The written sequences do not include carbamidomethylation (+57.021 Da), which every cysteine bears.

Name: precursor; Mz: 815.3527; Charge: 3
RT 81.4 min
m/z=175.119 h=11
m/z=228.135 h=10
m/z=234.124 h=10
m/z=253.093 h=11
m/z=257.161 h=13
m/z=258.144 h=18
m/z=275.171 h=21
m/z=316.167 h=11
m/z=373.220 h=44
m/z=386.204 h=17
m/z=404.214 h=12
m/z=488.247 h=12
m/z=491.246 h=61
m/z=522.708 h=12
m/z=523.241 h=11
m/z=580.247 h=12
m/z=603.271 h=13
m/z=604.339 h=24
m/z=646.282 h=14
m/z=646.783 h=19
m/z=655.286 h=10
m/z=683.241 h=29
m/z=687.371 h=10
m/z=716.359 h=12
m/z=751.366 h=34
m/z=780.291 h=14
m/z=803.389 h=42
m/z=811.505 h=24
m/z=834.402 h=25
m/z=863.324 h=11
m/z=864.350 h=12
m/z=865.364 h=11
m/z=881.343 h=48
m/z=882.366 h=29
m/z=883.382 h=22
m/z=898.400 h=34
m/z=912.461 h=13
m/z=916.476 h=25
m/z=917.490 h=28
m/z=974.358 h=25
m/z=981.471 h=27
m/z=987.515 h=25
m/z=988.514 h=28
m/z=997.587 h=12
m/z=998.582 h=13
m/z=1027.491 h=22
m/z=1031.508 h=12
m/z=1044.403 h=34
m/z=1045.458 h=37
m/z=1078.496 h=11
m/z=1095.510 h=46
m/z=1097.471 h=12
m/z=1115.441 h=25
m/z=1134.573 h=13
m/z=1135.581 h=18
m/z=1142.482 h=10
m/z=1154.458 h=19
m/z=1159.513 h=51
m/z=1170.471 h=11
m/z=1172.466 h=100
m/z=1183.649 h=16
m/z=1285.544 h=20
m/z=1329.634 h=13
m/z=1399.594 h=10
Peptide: TPHDEWDYAGINFM(+15.99)M(+15.99)LSEQK (prob. 99%)
Chemical formula: C107H154N26O36S2; Monoisotopic mass: 2443.0460 Da; Mass error: -4.0 ppm; Cleavages seen: 11 of 19; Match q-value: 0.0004; Measured neutral mass: 2443.036 Da; Stretches of unproven order: T1-D7, M15-L16, Q19-K20
Fragment annotation: 1172.466 is b10, 491.246 is y4, 1159.513 is y9, 881.343 is b7, 1095.510 is y9-CH4SO, 1045.458 is y8, 751.366 is y6, 898.400 is y7, 1044.403 is b8, 981.471 is y8-CH4SO, 834.402 is y7-CH4SO, 1115.441 is b9, 275.171 is y2, 1285.544 is b11, 1154.458 is b10-H2O, 258.144 is y2-NH3, 386.204 is y3-H2O, 780.291 is PHDEWD internal, 1329.634 is y11, 257.161 is y2-H2O, 522.708 is b8++, 404.214 is y3, 523.241 is y8++, 253.093 is HD internal, 863.324 is b7-H2O, 1142.482 is y9-NH3, 687.371 is y6-CH4SO, 1399.594 is b12, 228.135 is IN internal
Probable second peptide in the scan: M(+15.99)YVHTSFPNNTFALDLSDPTR, 3+, precursor 814.72. Ions: 175.119 is y1, 373.220 is y3, 488.247 is y4, 803.389 is y7, 916.476 is y8, 987.515 is y9, 1134.573 is y10

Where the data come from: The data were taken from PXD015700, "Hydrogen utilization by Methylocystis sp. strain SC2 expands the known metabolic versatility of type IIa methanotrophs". The sample material stems from Methylocystis hydrogenophila. For digestion, trypsin was used. What were the spectra measured on? Q Exactive.